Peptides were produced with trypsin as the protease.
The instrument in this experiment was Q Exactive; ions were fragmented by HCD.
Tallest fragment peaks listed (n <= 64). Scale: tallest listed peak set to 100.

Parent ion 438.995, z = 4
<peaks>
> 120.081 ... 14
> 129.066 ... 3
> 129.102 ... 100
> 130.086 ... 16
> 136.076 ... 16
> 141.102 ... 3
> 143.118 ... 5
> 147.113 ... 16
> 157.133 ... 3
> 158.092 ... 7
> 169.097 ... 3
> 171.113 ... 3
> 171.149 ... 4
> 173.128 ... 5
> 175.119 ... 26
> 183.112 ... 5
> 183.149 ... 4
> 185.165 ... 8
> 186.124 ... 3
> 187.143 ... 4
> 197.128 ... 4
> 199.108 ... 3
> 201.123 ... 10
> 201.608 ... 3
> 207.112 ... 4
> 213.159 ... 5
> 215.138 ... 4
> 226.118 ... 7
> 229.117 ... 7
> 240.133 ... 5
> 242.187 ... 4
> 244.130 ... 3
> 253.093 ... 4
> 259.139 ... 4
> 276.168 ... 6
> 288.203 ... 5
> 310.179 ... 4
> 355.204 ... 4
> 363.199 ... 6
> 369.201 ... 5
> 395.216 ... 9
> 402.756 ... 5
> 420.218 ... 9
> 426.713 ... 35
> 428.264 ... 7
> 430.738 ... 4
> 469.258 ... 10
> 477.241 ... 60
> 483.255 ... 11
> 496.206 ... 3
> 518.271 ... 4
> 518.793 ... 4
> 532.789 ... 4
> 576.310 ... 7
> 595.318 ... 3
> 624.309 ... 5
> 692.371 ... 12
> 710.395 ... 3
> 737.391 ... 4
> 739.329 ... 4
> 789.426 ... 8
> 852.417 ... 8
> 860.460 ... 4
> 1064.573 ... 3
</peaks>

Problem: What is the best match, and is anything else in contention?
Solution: IDKGSVHDIVLVGGSTR, probability 0.99

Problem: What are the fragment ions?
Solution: y1 +R at 175.119, y2 +T at 276.168, y3 +S at 363.199, y4 +G at 420.218, y5 +G at 477.241, y6 +V at 576.310, b2 +ID at 229.117, b7 at 737.391, b7^2+ at 369.201, b8 +D at 852.417, b8^2+ at 426.713, b9^2+ +I at 483.255, b10 +V at 1064.573, b10^2+ at 532.789, y1-NH3 at 158.092, y2-NH3 at 259.139, y4-H2O^2+ at 201.608, b4-NH3^2+ at 199.108, a2 at 201.123, GSV-H2O internal at 226.118, GSV internal at 244.130

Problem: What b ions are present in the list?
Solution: b2, b7, b8, b9 and b10.

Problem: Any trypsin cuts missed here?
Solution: Cleavage did not occur after K3; the total is 1.

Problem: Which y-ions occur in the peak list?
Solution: y1, y2, y3, y4, y5 and y6.

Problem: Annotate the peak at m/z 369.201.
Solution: Peak at m/z 369.201, assigned b7^2+: the first 7 residues (IDKGSVH), charge 2+.